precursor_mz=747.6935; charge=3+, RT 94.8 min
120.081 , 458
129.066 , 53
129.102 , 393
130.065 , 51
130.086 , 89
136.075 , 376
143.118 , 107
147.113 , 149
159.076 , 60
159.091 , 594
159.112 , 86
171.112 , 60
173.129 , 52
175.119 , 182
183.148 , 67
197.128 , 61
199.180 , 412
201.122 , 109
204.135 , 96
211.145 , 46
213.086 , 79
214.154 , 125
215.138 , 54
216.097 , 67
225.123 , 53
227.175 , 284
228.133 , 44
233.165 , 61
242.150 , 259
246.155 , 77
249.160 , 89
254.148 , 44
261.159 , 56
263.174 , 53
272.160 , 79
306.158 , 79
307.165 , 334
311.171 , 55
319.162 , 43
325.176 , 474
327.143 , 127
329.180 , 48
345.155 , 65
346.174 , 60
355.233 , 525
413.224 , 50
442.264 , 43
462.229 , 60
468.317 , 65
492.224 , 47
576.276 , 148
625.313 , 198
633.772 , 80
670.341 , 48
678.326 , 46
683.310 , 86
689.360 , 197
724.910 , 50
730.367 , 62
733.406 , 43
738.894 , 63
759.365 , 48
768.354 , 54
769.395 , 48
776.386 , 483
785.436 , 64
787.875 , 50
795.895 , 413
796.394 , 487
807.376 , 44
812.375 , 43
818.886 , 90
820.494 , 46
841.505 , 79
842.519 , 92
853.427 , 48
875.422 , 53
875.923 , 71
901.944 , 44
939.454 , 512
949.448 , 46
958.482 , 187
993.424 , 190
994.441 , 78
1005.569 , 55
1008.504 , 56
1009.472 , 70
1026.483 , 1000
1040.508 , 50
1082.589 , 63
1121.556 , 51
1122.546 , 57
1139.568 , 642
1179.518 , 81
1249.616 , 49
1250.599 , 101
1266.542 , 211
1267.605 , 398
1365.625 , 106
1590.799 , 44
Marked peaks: 147.113 = y1 | 204.135 = y2 | 319.162 = y3 | 678.326 = y6 | 807.376 = y7 | 993.424 = y9 | 1179.518 = y10 | 1266.542 = y11 | 633.772 = y11^2 | 1365.625 = y12 | 683.310 = y12^2 | 768.354 = y14^2 | 818.886 = y15^2 | 875.422 = y16^2 | 159.076 = b2 | 345.155 = b3 | 492.224 = b4 | 129.102 = y1-H2O | 130.086 = y1-NH3 | 759.365 = y14-H2O^2 | 327.143 = b3-H2O | 120.081 = imm. F | 159.091 = imm. W | 875.923 = y16^2 isotope
Putative IDs:
1. GTWFLTGIVSWGEEC[+57.0215]AKDGK | near certain
Calculated mass: 2240.0572 Da
Share of listed intensity explained: 23%
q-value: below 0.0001
From protein: Coagulation factor IX (f9b, A0A8P4GRJ5)
Location: 528-547
Precursor neutral mass: 2240.059 Da
Order taken from the database: G1-T2, G7-I8, G12-E13, C15-K17
Looks chimeric with: ILQLSYSLNSEAR/2 at m/z 747.40, with 175.119 = y1 | 227.175 = b2 | 246.155 = y2 | 355.233 = b3 | 462.229 = y4 | 468.317 = b4 | 576.276 = y5 | 689.360 = y6 | 776.386 = y7 | 939.454 = y8 | 1026.483 = y9 | 1139.568 = y10

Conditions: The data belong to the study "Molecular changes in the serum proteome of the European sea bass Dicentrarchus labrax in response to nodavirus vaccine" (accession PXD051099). Sample from Dicentrarchus labrax. Conditions of this sample: material: blood serum. Digested with trypsin. The spectra were recorded on Orbitrap Exploris 480.